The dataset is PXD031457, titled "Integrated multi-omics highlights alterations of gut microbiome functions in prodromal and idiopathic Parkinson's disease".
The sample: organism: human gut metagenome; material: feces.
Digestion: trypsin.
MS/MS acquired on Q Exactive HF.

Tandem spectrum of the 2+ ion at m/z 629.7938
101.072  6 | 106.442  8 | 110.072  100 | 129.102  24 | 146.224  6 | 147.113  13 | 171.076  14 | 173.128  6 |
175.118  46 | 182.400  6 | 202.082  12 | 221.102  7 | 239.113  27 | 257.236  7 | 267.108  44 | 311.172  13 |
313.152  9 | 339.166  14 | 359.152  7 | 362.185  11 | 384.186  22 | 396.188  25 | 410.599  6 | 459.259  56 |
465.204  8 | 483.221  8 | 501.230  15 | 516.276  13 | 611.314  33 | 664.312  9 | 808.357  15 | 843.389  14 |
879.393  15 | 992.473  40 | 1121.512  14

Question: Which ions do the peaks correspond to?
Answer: y(1) +R 175.118; y(7) 808.357; y(8) +A 879.393; y(9) +L 992.473; y(10) +E 1121.512; b(2) +HE 267.108; b(3)-H2O 362.185; a(2) 239.113; internal AGSP 313.152; Imm-H 110.072

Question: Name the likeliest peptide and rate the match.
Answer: HELAGSPYNDR
Confidence: 99%

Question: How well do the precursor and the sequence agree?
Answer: Calc. m/z 629.7942, error -0.6 ppm.

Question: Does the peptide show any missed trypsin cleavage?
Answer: The peptide contains none.

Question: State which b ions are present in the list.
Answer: b2.

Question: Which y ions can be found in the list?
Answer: y1, y7, y8, y9 and y10.